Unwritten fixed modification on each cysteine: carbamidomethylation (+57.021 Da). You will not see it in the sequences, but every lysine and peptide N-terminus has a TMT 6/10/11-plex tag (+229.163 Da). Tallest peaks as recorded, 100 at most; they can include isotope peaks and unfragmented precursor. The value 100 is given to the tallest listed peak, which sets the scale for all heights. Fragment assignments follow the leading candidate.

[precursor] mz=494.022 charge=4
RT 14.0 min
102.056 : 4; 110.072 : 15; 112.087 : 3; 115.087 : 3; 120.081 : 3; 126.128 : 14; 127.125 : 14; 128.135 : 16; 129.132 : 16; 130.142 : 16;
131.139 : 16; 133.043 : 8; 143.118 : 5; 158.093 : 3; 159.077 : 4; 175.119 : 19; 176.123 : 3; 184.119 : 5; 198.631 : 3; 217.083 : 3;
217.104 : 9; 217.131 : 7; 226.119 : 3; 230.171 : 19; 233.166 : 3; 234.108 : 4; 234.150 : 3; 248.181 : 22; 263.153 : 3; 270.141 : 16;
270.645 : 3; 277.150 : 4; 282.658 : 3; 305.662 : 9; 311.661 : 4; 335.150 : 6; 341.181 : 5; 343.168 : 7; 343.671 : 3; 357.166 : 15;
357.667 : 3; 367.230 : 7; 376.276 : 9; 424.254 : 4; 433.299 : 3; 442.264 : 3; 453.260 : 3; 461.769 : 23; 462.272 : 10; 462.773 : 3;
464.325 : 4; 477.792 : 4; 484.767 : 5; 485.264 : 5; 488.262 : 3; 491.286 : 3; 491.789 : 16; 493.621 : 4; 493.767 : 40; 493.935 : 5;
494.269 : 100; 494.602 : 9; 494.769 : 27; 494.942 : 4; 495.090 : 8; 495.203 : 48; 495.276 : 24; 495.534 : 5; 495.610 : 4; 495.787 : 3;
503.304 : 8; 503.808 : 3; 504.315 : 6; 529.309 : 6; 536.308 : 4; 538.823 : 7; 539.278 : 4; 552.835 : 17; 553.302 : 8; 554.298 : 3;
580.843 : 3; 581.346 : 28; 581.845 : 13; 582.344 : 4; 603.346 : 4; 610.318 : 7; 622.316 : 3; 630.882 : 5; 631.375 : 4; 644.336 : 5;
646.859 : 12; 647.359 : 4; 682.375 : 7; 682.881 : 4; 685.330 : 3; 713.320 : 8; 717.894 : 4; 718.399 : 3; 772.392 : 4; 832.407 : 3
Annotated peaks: 581.346: y6^2 | 230.171: cleaved tag | 552.835: y5^2 | 128.135: tag reporter | 129.132: tag reporter | 131.139: tag reporter | 130.142: tag reporter | 110.072: H immonium | 357.166: b4^2 | 127.125: tag reporter | 126.128: tag reporter | 581.845: y6^2 13C | 376.276: y1 | 553.302: b3 | 713.320: b4 | 133.043: C(cam) immonium | 367.230: b1 | 504.315: y4^2 | 184.119: b1^2 | 630.882: y7^2 | 277.150: b3^2 | 536.308: y2 | 582.344: y6^2 13C2 | 424.254: b2 | 102.056: E immonium | 495.787: y4-NH3^2 | 357.667: b4^2 13C | 685.330: a4
Proposed sequence: HGECVGPNKCK - 0.99
Modifications: only the fixed ones
Molecular formula: C75[13C]12H144N21[15N]3O23S2
Calculated monoisotopic mass: 1972.0591 Da
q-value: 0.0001
Protein match: Nephronectin (Npnt, A0A0G2K8C1)
Order not fixed by the main ion series: N8-K9

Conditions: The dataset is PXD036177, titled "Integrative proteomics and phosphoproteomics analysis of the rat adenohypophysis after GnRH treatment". Taxon: Rattus norvegicus. Sample conditions: material: adenohypophysis; multiplexed conditions: negative control and GnRH (gonadorelin) treated. Proteolysis was carried out with trypsin. Acquired on Q Exactive HF with HCD.